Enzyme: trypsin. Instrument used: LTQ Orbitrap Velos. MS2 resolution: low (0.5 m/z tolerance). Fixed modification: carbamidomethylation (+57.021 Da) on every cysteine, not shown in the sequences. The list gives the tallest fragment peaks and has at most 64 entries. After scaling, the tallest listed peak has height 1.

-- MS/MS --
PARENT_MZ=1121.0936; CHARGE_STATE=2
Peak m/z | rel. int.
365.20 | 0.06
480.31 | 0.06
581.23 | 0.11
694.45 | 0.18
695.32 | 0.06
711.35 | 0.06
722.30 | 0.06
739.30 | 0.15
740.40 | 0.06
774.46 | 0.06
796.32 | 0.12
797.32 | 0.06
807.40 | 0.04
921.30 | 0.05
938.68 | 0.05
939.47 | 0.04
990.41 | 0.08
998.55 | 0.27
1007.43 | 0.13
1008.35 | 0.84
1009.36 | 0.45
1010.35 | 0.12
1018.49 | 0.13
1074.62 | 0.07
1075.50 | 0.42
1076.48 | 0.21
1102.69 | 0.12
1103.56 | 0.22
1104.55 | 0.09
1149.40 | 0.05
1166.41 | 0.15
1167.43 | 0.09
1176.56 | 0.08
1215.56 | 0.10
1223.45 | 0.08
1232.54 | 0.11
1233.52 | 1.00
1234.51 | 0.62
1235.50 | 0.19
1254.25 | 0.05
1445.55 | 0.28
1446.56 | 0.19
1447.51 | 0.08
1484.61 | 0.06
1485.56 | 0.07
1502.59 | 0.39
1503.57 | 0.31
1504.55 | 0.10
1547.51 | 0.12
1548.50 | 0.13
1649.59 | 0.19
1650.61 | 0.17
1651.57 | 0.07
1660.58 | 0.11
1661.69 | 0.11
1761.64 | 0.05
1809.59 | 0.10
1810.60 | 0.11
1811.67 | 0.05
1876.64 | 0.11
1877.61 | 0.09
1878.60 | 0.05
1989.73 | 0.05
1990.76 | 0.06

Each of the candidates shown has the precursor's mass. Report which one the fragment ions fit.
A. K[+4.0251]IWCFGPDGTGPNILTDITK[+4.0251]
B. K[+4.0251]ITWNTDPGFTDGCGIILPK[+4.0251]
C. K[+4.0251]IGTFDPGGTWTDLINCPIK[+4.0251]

Choose A, K[+4.0251]IWCFGPDGTGPNILTDITK[+4.0251].

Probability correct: 99%
Labelled peaks:
| m/z | ion |
|---|---|
| 365.20 | y3 |
| 480.31 | y4 |
| 581.23 | y5 |
| 694.45 | y6 |
| 695.32 | y6 M+1 |
| 711.35 | a5 |
| 722.30 | b5-NH3 |
| 739.30 | b5 |
| 740.40 | b5 M+1 |
| 774.46 | b14(2+) |
| 796.32 | b6 |
| 797.32 | b6 M+1 |
| 807.40 | y7 |
| 921.30 | y8 |
| 990.41 | b8-H2O |
| 998.55 | y18(2+) |
| 1008.35 | b8 |
| 1009.36 | b8 M+1 |
| 1018.49 | y9 |
| 1075.50 | y10 |
| 1076.48 | y10 M+1 |
| 1149.40 | b10-NH3 |
| 1166.41 | b10 |
| 1167.43 | b10 M+1 |
| 1176.56 | y11 |
| 1215.56 | y12-H2O |
| 1223.45 | b11 |
| 1233.52 | y12 |
| 1234.51 | y12 M+1 |
| 1445.55 | y14 |
| 1446.56 | y14 M+1 |
| 1484.61 | y15-H2O |
| 1485.56 | y15-NH3 |
| 1502.59 | y15 |
| 1503.57 | y15 M+1 |
| 1547.51 | b14 |
| 1548.50 | b14 M+1 |
| 1649.59 | y16 |
| 1650.61 | y16 M+1 |
| 1660.58 | b15 |
| 1661.69 | b15 M+1 |
| 1761.64 | b16 |
| 1809.59 | y17 |
| 1810.60 | y17 M+1 |
| 1876.64 | b17 |
| 1877.61 | b17 M+1 |
| 1989.73 | b18 |
| 1990.76 | b18 M+1 |